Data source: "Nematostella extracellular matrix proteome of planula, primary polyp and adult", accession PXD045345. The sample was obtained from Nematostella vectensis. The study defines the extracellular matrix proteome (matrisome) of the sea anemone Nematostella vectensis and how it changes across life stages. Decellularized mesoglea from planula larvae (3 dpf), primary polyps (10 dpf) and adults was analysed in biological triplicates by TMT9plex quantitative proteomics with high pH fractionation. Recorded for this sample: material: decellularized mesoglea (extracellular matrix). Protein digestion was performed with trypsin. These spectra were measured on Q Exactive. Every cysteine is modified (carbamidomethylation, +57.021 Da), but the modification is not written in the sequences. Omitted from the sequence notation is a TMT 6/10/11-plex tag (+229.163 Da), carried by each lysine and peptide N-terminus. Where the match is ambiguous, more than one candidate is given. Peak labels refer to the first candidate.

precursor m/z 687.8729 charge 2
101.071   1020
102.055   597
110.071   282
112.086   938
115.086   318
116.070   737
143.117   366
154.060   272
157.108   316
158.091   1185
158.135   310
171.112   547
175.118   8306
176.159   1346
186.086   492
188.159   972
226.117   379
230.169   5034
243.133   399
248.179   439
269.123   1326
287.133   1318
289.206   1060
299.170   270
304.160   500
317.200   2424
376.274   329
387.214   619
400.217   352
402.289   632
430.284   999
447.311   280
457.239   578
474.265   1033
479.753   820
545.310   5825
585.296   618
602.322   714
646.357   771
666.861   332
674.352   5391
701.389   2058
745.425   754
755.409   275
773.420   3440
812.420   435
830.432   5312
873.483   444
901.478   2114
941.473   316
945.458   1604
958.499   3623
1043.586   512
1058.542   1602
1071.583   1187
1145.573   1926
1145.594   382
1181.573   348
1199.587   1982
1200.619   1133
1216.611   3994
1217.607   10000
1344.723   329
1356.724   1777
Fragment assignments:
175.118	y1 +R
304.160	y2 +E
474.265	y4 +GL
602.322	y5 +Q
701.389	y6 +V
830.432	y7 +E
945.458	y8 +D
1058.542	y9 +L
317.200	b1 +S
430.284	b2 +L
545.310	b3 +D
674.352	b4 +E
773.420	b5 +V
901.478	b6 +Q
958.499	b7 +G
1071.583	b8 +L
1200.619	b9 +E
157.108	y1-H2O
158.091	y1-NH3
287.133	y2-NH3
400.217	y3-NH3
457.239	y4-NH3
585.296	y5-NH3
812.420	y7-H2O
755.409	b5-H2O
941.473	b7-NH3
289.206	a1
402.289	a2
646.357	a4
745.425	a5
873.483	a6
1043.586	a8
143.117	GL-CO internal
171.112	GL internal
186.086	QG internal
243.133	LE internal
299.170	QGL internal
101.071	Imm-Q
102.055	Imm-E
112.086	Imm-R-NH3
230.169	intact tag
ID: SLDEVQGLER
Confidence: very strong
Mods: only the fixed ones
Monoisotopic mass: 1373.7353 Da
Intensity explained: 69%
Protein's organism: Nematostella vectensis
Order not shown by the fragments: none